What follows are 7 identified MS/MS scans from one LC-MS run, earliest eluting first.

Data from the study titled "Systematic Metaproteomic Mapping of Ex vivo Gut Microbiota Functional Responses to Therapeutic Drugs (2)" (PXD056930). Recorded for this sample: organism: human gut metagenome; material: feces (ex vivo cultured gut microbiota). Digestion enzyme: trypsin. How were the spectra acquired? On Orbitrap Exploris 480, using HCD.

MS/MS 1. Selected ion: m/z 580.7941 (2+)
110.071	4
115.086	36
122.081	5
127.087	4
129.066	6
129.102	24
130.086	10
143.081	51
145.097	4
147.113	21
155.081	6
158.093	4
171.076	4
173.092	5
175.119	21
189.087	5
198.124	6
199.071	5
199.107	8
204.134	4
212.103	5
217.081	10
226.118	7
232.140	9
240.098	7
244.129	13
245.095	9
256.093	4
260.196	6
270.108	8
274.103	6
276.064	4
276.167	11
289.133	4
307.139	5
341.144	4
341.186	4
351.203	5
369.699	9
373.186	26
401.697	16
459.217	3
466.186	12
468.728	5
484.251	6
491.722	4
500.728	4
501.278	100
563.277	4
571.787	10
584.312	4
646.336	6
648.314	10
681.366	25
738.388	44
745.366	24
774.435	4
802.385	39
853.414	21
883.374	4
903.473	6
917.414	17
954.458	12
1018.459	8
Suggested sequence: EQEKDEAALK
Estimated probability: 90%
Runners-up: n/a
Fragment assignments:
110.071	4	n/a
115.086	36	n/a
122.081	5	n/a
127.087	4	n/a
129.066	6	n/a
129.102	24	y1-H2O+
130.086	10	y1-NH3+
143.081	51	n/a
145.097	4	n/a
147.113	21	y1+
155.081	6	n/a
158.093	4	n/a
171.076	4	n/a
173.092	5	n/a
175.119	21	n/a
189.087	5	n/a
198.124	6	n/a
199.071	5	n/a
199.107	8	n/a
204.134	4	n/a
212.103	5	n/a
217.081	10	n/a
226.118	7	n/a
232.140	9	n/a
240.098	7	b2-H2O+
244.129	13	n/a
245.095	9	n/a
256.093	4	n/a
260.196	6	y2+
270.108	8	n/a
274.103	6	n/a
276.064	4	n/a
276.167	11	n/a
289.133	4	n/a
307.139	5	n/a
341.144	4	n/a
341.186	4	n/a
351.203	5	n/a
369.699	9	n/a
373.186	26	n/a
401.697	16	n/a
459.217	3	n/a
466.186	12	n/a
468.728	5	n/a
484.251	6	n/a
491.722	4	n/a
500.728	4	n/a
501.278	100	n/a
563.277	4	n/a
571.787	10	precursor-H2O++
584.312	4	n/a
646.336	6	y6+
648.314	10	n/a
681.366	25	n/a
738.388	44	n/a
745.366	24	n/a
774.435	4	y7+
802.385	39	n/a
853.414	21	n/a
883.374	4	b8-H2O+
903.473	6	y8+
917.414	17	n/a
954.458	12	n/a
1018.459	8	n/a

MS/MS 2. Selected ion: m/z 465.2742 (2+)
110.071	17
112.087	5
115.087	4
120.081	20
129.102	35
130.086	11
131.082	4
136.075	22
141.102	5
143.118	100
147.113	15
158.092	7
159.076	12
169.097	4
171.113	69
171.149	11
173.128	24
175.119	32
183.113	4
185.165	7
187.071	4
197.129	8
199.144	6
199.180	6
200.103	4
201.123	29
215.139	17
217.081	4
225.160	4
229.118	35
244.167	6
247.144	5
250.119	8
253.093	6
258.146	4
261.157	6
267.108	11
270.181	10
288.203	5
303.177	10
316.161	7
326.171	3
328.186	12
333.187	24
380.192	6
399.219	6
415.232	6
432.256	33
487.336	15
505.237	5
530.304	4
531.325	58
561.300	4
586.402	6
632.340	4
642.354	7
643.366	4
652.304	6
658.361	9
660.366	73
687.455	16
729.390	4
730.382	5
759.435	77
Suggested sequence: AVVEVVGTR
Estimated probability: 99%
Runners-up: n/a
Fragment assignments:
110.071	17	n/a
112.087	5	immonium R-NH3
115.087	4	n/a
120.081	20	n/a
129.102	35	n/a
130.086	11	n/a
131.082	4	int GT-CO
136.075	22	n/a
141.102	5	n/a
143.118	100	a2+
147.113	15	n/a
158.092	7	y1-NH3+
159.076	12	int GT
169.097	4	n/a
171.113	69	b2+
171.149	11	int VV-CO
173.128	24	n/a
175.119	32	y1+
183.113	4	n/a
185.165	7	n/a
187.071	4	n/a
197.129	8	n/a
199.144	6	int VV
199.180	6	n/a
200.103	4	n/a
201.123	29	int VE-CO
215.139	17	n/a
217.081	4	n/a
225.160	4	n/a
229.118	35	int VE
244.167	6	n/a
247.144	5	n/a
250.119	8	n/a
253.093	6	n/a
258.146	4	int VGT
261.157	6	n/a
267.108	11	n/a
270.181	10	b3+
288.203	5	n/a
303.177	10	n/a
316.161	7	y3-NH3+
326.171	3	n/a
328.186	12	int VVE
333.187	24	y3+
380.192	6	n/a
399.219	6	b4+
415.232	6	y4-NH3+
432.256	33	y4+
487.336	15	n/a
505.237	5	n/a
530.304	4	n/a
531.325	58	y5+
561.300	4	n/a
586.402	6	n/a
632.340	4	n/a
642.354	7	y6-H2O+
643.366	4	n/a
652.304	6	n/a
658.361	9	n/a
660.366	73	y6+
687.455	16	n/a
729.390	4	n/a
730.382	5	n/a
759.435	77	y7+

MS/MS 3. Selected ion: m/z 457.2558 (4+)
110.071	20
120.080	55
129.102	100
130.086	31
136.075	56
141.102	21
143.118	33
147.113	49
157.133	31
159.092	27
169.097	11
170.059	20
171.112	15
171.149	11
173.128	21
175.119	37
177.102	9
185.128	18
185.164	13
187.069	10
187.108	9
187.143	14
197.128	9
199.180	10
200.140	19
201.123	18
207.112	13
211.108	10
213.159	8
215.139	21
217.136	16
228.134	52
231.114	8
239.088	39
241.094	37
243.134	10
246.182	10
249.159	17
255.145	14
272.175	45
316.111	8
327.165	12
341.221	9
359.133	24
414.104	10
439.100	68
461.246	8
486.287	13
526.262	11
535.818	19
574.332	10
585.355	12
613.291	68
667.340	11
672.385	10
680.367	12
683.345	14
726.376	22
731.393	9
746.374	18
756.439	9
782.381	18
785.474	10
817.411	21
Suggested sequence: LEGEEVVVTRPNDLKK
Estimated probability: 90%
Runners-up: n/a
Fragment assignments:
110.071	20	n/a
120.080	55	n/a
129.102	100	y1-H2O+
130.086	31	y1-NH3+
136.075	56	n/a
141.102	21	n/a
143.118	33	n/a
147.113	49	y1+
157.133	31	n/a
159.092	27	n/a
169.097	11	n/a
170.059	20	n/a
171.112	15	n/a
171.149	11	n/a
173.128	21	n/a
175.119	37	n/a
177.102	9	n/a
185.128	18	n/a
185.164	13	n/a
187.069	10	n/a
187.108	9	n/a
187.143	14	n/a
197.128	9	n/a
199.180	10	n/a
200.140	19	n/a
201.123	18	n/a
207.112	13	n/a
211.108	10	n/a
213.159	8	n/a
215.139	21	a2+
217.136	16	n/a
228.134	52	n/a
231.114	8	n/a
239.088	39	n/a
241.094	37	n/a
243.134	10	b2+
246.182	10	n/a
249.159	17	n/a
255.145	14	n/a
272.175	45	n/a
316.111	8	n/a
327.165	12	n/a
341.221	9	n/a
359.133	24	n/a
414.104	10	n/a
439.100	68	n/a
461.246	8	n/a
486.287	13	y8++
526.262	11	n/a
535.818	19	y9++
574.332	10	n/a
585.355	12	y10++
613.291	68	n/a
667.340	11	n/a
672.385	10	n/a
680.367	12	n/a
683.345	14	n/a
726.376	22	n/a
731.393	9	n/a
746.374	18	n/a
756.439	9	n/a
782.381	18	n/a
785.474	10	n/a
817.411	21	n/a

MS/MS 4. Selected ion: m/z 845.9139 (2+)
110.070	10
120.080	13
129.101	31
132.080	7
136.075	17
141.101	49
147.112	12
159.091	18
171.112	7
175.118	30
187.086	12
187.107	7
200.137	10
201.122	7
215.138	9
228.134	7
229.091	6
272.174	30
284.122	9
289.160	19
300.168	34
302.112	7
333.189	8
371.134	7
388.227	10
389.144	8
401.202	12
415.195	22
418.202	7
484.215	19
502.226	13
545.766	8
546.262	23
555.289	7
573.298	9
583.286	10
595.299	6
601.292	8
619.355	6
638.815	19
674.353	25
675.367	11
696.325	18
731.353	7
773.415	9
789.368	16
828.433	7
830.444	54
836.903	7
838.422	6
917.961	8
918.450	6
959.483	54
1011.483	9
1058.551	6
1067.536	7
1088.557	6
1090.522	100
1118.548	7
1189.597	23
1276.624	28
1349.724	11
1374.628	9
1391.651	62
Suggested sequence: LWDSVMEGVKQENR
Estimated probability: 99%
Runners-up: n/a
Fragment assignments:
110.070	10	n/a
120.080	13	n/a
129.101	31	n/a
132.080	7	n/a
136.075	17	n/a
141.101	49	n/a
147.112	12	n/a
159.091	18	immonium W
171.112	7	n/a
175.118	30	y1+
187.086	12	n/a
187.107	7	int SV
200.137	10	n/a
201.122	7	n/a
215.138	9	n/a
228.134	7	n/a
229.091	6	n/a
272.174	30	a2+
284.122	9	n/a
289.160	19	y2+
300.168	34	b2+
302.112	7	int WD
333.189	8	n/a
371.134	7	int WDS-H2O
388.227	10	n/a
389.144	8	int WDS
401.202	12	n/a
415.195	22	b3+
418.202	7	y3+
484.215	19	b4-H2O+
502.226	13	b4+
545.766	8	y9++
546.262	23	y4+
555.289	7	n/a
573.298	9	a5+
583.286	10	b5-H2O+
595.299	6	y10++
601.292	8	b5+
619.355	6	n/a
638.815	19	y11++
674.353	25	y5+
675.367	11	n/a
696.325	18	y12++
731.353	7	n/a
773.415	9	y6+
789.368	16	y13++
828.433	7	n/a
830.444	54	y7+
836.903	7	precursor-H2O++
838.422	6	n/a
917.961	8	n/a
918.450	6	n/a
959.483	54	y8+
1011.483	9	n/a
1058.551	6	n/a
1067.536	7	n/a
1088.557	6	n/a
1090.522	100	y9+
1118.548	7	n/a
1189.597	23	y10+
1276.624	28	y11+
1349.724	11	n/a
1374.628	9	y12-NH3+
1391.651	62	y12+

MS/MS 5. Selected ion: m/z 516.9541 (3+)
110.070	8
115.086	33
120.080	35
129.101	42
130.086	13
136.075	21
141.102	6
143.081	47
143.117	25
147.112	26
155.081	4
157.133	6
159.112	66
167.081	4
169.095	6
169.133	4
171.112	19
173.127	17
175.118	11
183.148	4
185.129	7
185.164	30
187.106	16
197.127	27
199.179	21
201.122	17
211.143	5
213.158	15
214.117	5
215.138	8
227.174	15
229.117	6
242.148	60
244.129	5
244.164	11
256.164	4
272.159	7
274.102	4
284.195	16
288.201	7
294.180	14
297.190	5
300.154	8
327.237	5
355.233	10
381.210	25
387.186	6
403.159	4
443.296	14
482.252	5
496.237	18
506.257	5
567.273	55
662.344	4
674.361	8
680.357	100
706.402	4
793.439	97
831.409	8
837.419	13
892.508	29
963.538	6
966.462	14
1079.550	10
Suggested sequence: SVGILLEYC[Carbamidomethyl]APAKK
Estimated probability: 99%
Runners-up: n/a
Fragment assignments:
110.070	8	n/a
115.086	33	n/a
120.080	35	n/a
129.101	42	y1-H2O+
130.086	13	y1-NH3+
136.075	21	immonium Y
141.102	6	n/a
143.081	47	n/a
143.117	25	n/a
147.112	26	y1+
155.081	4	n/a
157.133	6	n/a
159.112	66	a2+
167.081	4	n/a
169.095	6	b2-H2O+
169.133	4	n/a
171.112	19	n/a
173.127	17	n/a
175.118	11	n/a
183.148	4	n/a
185.129	7	n/a
185.164	30	n/a
187.106	16	b2+
197.127	27	n/a
199.179	21	n/a
201.122	17	n/a
211.143	5	n/a
213.158	15	n/a
214.117	5	n/a
215.138	8	n/a
227.174	15	n/a
229.117	6	n/a
242.148	60	n/a
244.129	5	b3+
244.164	11	n/a
256.164	4	n/a
272.159	7	n/a
274.102	4	n/a
284.195	16	n/a
288.201	7	n/a
294.180	14	n/a
297.190	5	n/a
300.154	8	n/a
327.237	5	n/a
355.233	10	n/a
381.210	25	n/a
387.186	6	n/a
403.159	4	n/a
443.296	14	y4+
482.252	5	n/a
496.237	18	n/a
506.257	5	n/a
567.273	55	n/a
662.344	4	n/a
674.361	8	y6+
680.357	100	n/a
706.402	4	n/a
793.439	97	n/a
831.409	8	n/a
837.419	13	y7+
892.508	29	n/a
963.538	6	n/a
966.462	14	y8+
1079.550	10	y9+
Apparently also in the isolation window: AAVLLADSFK (2+, m/z 517.80): b2+ 143.081, b3+ 242.148, y2+ 294.180, b4+ 355.233, y3+ 381.210, y4+ 496.237, y5+ 567.273, y6+ 680.357, y7+ 793.439, y8+ 892.508, y9+ 963.538

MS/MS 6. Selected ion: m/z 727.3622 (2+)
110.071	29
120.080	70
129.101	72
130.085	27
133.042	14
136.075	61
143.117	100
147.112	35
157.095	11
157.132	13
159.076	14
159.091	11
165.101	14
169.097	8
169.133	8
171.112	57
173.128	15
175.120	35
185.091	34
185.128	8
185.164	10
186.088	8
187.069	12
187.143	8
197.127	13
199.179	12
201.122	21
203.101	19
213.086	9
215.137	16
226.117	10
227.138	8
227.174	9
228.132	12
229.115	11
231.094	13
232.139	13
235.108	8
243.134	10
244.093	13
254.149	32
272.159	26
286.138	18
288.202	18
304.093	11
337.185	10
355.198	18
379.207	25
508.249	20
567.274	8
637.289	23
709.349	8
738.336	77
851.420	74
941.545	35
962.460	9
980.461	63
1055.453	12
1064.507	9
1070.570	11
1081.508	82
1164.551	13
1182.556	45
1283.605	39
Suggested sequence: GITTTELTEEFGR
Estimated probability: 99%
Runners-up: n/a
Fragment assignments:
110.071	29	n/a
120.080	70	immonium F
129.101	72	n/a
130.085	27	n/a
133.042	14	n/a
136.075	61	n/a
143.117	100	a2+
147.112	35	n/a
157.095	11	n/a
157.132	13	n/a
159.076	14	n/a
159.091	11	n/a
165.101	14	n/a
169.097	8	n/a
169.133	8	n/a
171.112	57	b2+
173.128	15	n/a
175.120	35	y1+
185.091	34	int TT-H2O
185.128	8	n/a
185.164	10	n/a
186.088	8	n/a
187.069	12	n/a
187.143	8	int IT-CO
197.127	13	int IT-H2O
199.179	12	n/a
201.122	21	n/a
203.101	19	int TT
213.086	9	int TE-H2O
215.137	16	int IT
226.117	10	n/a
227.138	8	n/a
227.174	9	n/a
228.132	12	n/a
229.115	11	n/a
231.094	13	int TE
232.139	13	y2+
235.108	8	n/a
243.134	10	int EL
244.093	13	n/a
254.149	32	b3-H2O+
272.159	26	b3+
286.138	18	n/a
288.202	18	n/a
304.093	11	n/a
337.185	10	n/a
355.198	18	b4-H2O+
379.207	25	y3+
508.249	20	y4+
567.274	8	n/a
637.289	23	y5+
709.349	8	n/a
738.336	77	y6+
851.420	74	y7+
941.545	35	n/a
962.460	9	y8-H2O+
980.461	63	y8+
1055.453	12	n/a
1064.507	9	n/a
1070.570	11	n/a
1081.508	82	y9+
1164.551	13	y10-H2O+
1182.556	45	y10+
1283.605	39	y11+

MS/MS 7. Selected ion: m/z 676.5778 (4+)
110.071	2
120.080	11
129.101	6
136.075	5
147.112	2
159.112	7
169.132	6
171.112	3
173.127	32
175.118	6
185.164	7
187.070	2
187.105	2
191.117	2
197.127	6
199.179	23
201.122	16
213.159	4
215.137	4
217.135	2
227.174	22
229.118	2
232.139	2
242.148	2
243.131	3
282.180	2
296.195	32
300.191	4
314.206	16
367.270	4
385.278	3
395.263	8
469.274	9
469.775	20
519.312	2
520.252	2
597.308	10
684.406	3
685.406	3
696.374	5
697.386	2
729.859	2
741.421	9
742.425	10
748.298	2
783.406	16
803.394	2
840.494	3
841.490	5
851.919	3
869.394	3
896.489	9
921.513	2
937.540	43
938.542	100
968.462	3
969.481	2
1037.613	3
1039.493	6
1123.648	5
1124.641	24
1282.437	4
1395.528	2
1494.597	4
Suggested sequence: SIVIDC[Carbamidomethyl]FDKDEGEADILSVGEVHR
Estimated probability: 90%
Runners-up: n/a
Fragment assignments:
110.071	2	immonium H
120.080	11	immonium F
129.101	6	n/a
136.075	5	n/a
147.112	2	n/a
159.112	7	n/a
169.132	6	n/a
171.112	3	n/a
173.127	32	a2+
175.118	6	y1+
185.164	7	n/a
187.070	2	n/a
187.105	2	n/a
191.117	2	n/a
197.127	6	n/a
199.179	23	n/a
201.122	16	b2+
213.159	4	n/a
215.137	4	n/a
217.135	2	n/a
227.174	22	n/a
229.118	2	n/a
232.139	2	n/a
242.148	2	n/a
243.131	3	n/a
282.180	2	b3-H2O+
296.195	32	int ILS-H2O
300.191	4	b3+
314.206	16	int ILS
367.270	4	n/a
385.278	3	n/a
395.263	8	b4-H2O+
469.274	9	n/a
469.775	20	n/a
519.312	2	n/a
520.252	2	n/a
597.308	10	y5+
684.406	3	n/a
685.406	3	n/a
696.374	5	y6+
697.386	2	n/a
729.859	2	n/a
741.421	9	n/a
742.425	10	n/a
748.298	2	n/a
783.406	16	y7+
803.394	2	n/a
840.494	3	n/a
841.490	5	n/a
851.919	3	n/a
869.394	3	n/a
896.489	9	y8+
921.513	2	n/a
937.540	43	n/a
938.542	100	n/a
968.462	3	n/a
969.481	2	n/a
1037.613	3	n/a
1039.493	6	n/a
1123.648	5	n/a
1124.641	24	n/a
1282.437	4	n/a
1395.528	2	n/a
1494.597	4	n/a